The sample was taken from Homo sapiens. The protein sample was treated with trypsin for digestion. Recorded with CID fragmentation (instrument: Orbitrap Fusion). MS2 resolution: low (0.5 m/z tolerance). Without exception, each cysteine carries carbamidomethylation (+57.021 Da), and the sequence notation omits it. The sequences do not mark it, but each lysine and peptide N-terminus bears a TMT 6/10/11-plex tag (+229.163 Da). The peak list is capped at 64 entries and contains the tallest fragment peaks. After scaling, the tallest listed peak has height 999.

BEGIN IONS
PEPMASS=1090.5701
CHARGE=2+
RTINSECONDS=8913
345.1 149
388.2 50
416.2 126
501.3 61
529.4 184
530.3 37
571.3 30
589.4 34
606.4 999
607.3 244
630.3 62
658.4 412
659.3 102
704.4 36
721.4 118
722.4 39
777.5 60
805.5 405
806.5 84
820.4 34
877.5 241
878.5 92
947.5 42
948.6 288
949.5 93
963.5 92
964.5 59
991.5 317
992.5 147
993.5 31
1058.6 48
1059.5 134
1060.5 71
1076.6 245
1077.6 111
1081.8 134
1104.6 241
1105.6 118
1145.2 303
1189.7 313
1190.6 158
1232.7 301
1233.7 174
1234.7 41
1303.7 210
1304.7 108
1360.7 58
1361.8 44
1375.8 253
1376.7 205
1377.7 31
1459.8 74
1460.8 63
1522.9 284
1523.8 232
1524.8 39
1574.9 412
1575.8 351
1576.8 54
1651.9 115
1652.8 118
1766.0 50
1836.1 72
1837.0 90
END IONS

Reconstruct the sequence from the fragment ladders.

The precursor at m/z 1090.5701, charge 2+, has a neutral mass of 2179.126 Da.

y ions: C-terminus first, starting mass water plus a proton (19.018):
y? 606.4: +587.4 = unidentified residues
y? 721.4: +115.0 = D
y? 820.4: +99.0 = V
y? 877.5: +57.1 = G
y? 948.6: +71.1 = A
y? 1076.6: +128.0 = Q
y? 1189.7: +113.1 = L/I
y? 1375.8: +186.1 = W
y? 1522.9: +147.1 = F
y? 1651.9: +129.0 = E
y? 1836.1: +184.2 = possibly A + L/I, or P + S
Difference between MH+ and the last y ion: 344.0 = D with the terminal +229.16

From a start of one proton (1.007), the b ions read from the N-terminal end:
b1 345.1: +344.1 = D with the terminal +229.16
b2 416.2: +71.1 = A
b3 529.4: +113.2 = L/I
b4 658.4: +129.0 = E
b5 805.5: +147.1 = F
b6 991.5: +186.0 = W
b7 1104.6: +113.1 = L/I
b8 1232.7: +128.1 = Q
b9 1303.7: +71.0 = A
b10 1360.7: +57.0 = G
b11 1459.8: +99.1 = V
b12 1574.9: +115.1 = D
Step from the last b ion to MH+ less water: 587.2 = unidentified residues

The steps fix DALEFWLQAGVD<587.4>, where a mass stands for residues that they leave open. Mass does not tell L from I, so L stands for either.

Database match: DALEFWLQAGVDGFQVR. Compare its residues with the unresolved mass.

GFQVR accounts for the 587.4 gap (calc. 587.318).
Peptide mass: 2179.126 Da (calculated).

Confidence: 99%
Ion assignments: 606.4 -> y5; 721.4 -> y6 +D; 820.4 -> y7 +V; 877.5 -> y8 +G; 948.6 -> y9 +A; 1076.6 -> y10 +Q; 1189.7 -> y11 +L; 1375.8 -> y12 +W; 1522.9 -> y13 +F; 1651.9 -> y14 +E; 1836.1 -> y16 +AL; 345.1 -> b1 +D; 416.2 -> b2 +A; 529.4 -> b3 +L; 658.4 -> b4 +E; 805.5 -> b5 +F; 991.5 -> b6 +W; 1104.6 -> b7 +L; 1232.7 -> b8 +Q; 1303.7 -> b9 +A; 1360.7 -> b10 +G; 1459.8 -> b11 +V; 1574.9 -> b12 +D; 589.4 -> y5-NH3; 704.4 -> y6-NH3; 1058.6 -> y10-H2O; 1059.5 -> y10-NH3; 388.2 -> a2; 501.3 -> a3; 630.3 -> a4; 777.5 -> a5; 963.5 -> a6; 1081.8 -> precursor-H2O^2+; 530.3 -> b3 M+1; 607.3 -> y5 M+1; 659.3 -> b4 M+1; 722.4 -> y6 M+1; 806.5 -> b5 M+1; 878.5 -> y8 M+1; 949.5 -> y9 M+1; 992.5 -> b6 M+1; 1060.5 -> y10-NH3 M+1; 1077.6 -> y10 M+1; 1105.6 -> b7 M+1; 1190.6 -> y11 M+1; 1233.7 -> b8 M+1; 1304.7 -> b9 M+1; 1361.8 -> b10 M+1; 1376.7 -> y12 M+1; 1460.8 -> b11 M+1; 1523.8 -> y13 M+1; 1575.8 -> b12 M+1; 1652.8 -> y14 M+1; 1837.0 -> y16 M+1